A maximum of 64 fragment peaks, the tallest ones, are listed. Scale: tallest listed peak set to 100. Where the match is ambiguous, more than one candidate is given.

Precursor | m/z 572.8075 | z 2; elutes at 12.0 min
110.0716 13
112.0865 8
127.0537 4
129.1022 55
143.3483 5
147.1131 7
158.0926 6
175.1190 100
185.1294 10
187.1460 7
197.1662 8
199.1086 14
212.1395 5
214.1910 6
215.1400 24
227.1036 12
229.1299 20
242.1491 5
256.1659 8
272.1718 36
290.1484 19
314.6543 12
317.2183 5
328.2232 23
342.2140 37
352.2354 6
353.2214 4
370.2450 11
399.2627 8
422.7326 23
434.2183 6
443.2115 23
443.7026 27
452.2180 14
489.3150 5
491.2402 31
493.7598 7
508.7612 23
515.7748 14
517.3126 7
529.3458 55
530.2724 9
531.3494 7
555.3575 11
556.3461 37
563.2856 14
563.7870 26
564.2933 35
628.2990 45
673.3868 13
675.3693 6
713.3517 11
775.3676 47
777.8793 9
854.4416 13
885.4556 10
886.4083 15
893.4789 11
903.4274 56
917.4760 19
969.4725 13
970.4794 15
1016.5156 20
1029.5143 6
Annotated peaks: 175.1190 [y1 +R], 434.2183 [y3 +MQ], 491.2402 [y4 +G], 628.2990 [y5 +H], 314.6543 [y5^2+], 775.3676 [y6 +F], 903.4274 [y7 +Q], 452.2180 [y7^2+], 1016.5156 [y8 +I], 508.7612 [y8^2+], 370.2450 [b3 +KIQ], 517.3126 [b4 +F], 158.0926 [y1-NH3], 443.7026 [y7-NH3^2+], 352.2354 [b3-H2O], 353.2214 [b3-NH3], 214.1910 [a2], 489.3150 [a4], 564.2933 [p-NH3^2+], 242.1491 [internal IQ], 110.0716 [immonium H], 112.0865 [immonium R-NH3]
Possible sequences:
  KIQFHGMQR (99%)
Formula: C50H81N17O12S
Monoisotopic mass: 1143.5971 Da
Bonds covered: 7 of 8
Source protein: Phosphoribosylamine--glycine ligase (purD, B2UN65)
Organism: Akkermansia muciniphila

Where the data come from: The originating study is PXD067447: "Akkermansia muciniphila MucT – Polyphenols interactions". Organism: Akkermansia muciniphila ATCC BAA-835. The sample: strain: MucT (ATCC BAA-835); material: cells; medium: basal medium; treatment: vehicle control; time: 12 h. The proteins had been digested by trypsin. Mass spectrometer Orbitrap Exploris 480, fragmentation HCD.